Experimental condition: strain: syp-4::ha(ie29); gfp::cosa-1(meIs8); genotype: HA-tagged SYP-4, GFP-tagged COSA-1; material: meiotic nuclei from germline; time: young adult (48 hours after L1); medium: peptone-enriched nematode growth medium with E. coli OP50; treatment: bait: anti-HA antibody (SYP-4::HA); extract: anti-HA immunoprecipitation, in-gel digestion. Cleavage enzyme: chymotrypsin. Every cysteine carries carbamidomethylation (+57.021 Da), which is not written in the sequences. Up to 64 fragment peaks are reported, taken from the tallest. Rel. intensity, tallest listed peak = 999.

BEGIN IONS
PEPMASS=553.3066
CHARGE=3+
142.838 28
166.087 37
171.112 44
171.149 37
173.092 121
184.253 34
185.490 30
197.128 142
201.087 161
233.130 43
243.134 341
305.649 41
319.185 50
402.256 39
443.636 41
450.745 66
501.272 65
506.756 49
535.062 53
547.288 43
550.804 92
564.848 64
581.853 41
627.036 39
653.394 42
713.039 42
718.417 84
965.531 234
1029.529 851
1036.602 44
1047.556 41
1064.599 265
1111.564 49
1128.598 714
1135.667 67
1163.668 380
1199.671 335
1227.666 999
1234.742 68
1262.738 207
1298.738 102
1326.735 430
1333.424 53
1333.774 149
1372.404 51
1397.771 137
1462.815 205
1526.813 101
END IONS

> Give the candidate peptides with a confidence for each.
RRGVM(ox)NAVEVVVAEL (confident, 99%)

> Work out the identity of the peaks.
501.272 -> y14^3+; 450.745 -> b8^2+; 1029.529 -> b9; 1128.598 -> b10; 1227.666 -> b11; 1326.735 -> b12; 1397.771 -> b13; 1526.813 -> b14; 243.134 -> y2-18; 965.531 -> b9-64; 506.756 -> b9-17^2+; 1064.599 -> b10-64; 1111.564 -> b10-17; 1163.668 -> b11-64; 1262.738 -> b12-64; 1333.774 -> b13-64; 1462.815 -> b14-64; 1199.671 -> a11; 1298.738 -> a12; 171.112 -> internal AV; 173.092 -> internal AE-28; 201.087 -> internal AE